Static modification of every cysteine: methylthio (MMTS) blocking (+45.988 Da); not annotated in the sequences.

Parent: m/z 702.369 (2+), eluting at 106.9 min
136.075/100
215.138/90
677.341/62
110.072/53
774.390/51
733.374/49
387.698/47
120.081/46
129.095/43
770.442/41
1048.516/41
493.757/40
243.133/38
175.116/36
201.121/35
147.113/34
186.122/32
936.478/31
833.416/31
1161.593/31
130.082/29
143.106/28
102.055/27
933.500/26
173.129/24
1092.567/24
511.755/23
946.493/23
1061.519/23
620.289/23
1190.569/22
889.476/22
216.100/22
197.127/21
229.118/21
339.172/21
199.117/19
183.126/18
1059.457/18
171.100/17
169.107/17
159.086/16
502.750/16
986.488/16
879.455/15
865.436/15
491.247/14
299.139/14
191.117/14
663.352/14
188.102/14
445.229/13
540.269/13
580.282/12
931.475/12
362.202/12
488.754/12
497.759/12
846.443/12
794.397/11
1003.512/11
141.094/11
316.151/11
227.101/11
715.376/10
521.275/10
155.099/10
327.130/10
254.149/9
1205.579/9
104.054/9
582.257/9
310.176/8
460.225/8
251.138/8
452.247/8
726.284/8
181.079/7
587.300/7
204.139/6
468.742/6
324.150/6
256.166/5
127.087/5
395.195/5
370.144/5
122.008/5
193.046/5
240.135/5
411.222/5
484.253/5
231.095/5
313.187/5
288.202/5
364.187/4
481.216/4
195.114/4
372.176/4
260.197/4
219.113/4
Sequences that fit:
- EIIDSIIEESQK, 99%
Mods: none; Backbone bonds with an ion: 9 of 11; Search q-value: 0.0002; Order taken from the database: E1-I2, S10-Q11
Assigned peaks: a1 = 102.055, y1 = 147.113, a2 = 215.138, b2 = 243.133, internal IDS = 316.151, y3 = 362.202, internal IEE = 372.176, y4 = 491.247, b5-H2O = 540.269, y5 = 620.289, y6 = 733.374, y7 = 846.443, y8 = 933.500, y9 = 1048.516, y10 = 1161.593
Probable second peptide in the scan: NTEDLTEEWLR, charge 2, m/z 703.33; its peaks: b2 = 216.100, y2 = 288.202, y6 = 833.416, y7 = 946.493, y8 = 1061.519, y9 = 1190.569

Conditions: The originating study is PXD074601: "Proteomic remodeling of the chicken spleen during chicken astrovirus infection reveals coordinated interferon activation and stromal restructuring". The sample material stems from Gallus gallus. Conditions of this sample: strain: specific-pathogen-free White Leghorn; material: spleen; time: 4 days post-infection. Protease: trypsin. The spectra were recorded on Q Exactive.